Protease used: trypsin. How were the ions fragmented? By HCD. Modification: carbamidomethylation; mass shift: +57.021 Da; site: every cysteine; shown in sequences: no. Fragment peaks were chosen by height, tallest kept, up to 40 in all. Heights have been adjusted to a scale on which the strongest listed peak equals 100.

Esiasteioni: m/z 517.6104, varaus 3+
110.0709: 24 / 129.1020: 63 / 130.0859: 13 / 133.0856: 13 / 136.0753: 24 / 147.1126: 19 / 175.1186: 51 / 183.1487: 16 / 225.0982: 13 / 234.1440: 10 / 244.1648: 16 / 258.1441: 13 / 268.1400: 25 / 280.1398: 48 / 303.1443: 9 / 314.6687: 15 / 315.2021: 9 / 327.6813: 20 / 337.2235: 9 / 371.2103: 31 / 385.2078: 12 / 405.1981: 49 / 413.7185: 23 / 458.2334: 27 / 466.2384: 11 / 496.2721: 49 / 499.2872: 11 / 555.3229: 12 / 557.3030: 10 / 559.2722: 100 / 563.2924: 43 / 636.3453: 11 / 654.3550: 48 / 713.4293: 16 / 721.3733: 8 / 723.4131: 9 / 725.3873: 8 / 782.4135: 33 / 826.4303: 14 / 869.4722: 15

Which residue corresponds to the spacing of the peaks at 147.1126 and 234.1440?
Spacing 87.0314 -> serine (S), residue mass 87.0320.

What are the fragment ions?
y1 at 147.1126; y2 at 234.1440; y4 at 458.2334; y5 at 557.3030; y6 at 654.3550; y6^2 at 327.6813; y7 at 725.3873; y8 at 782.4135; b2 at 268.1400; b3 at 405.1981; b5 at 559.2722; b5^2 at 280.1398; b7^2 at 385.2078; b8 at 826.4303; b8^2 at 413.7185; y1-H2O at 129.1020; y1-NH3 at 130.0859; y6-H2O at 636.3453; internal SH at 225.0982; imm(H) at 110.0709

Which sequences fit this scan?
(-17.03)-QRHPGPLGAPVSHSK
Match confidence: very high
Not ruled out: n/a

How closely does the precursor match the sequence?
m/z (calc) = 517.6111; error = -1.3 ppm.

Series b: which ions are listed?
b2, b3, b5, b7 and b8.

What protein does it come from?
Coiled-coil domain-containing protein 88B (CCDC88B, A6NC98), residues 1421 to 1435.

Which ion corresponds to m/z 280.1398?
The annotation at m/z 280.1398 is b5^2, which stands for the first 5 residues (QRHPG), charge 2+.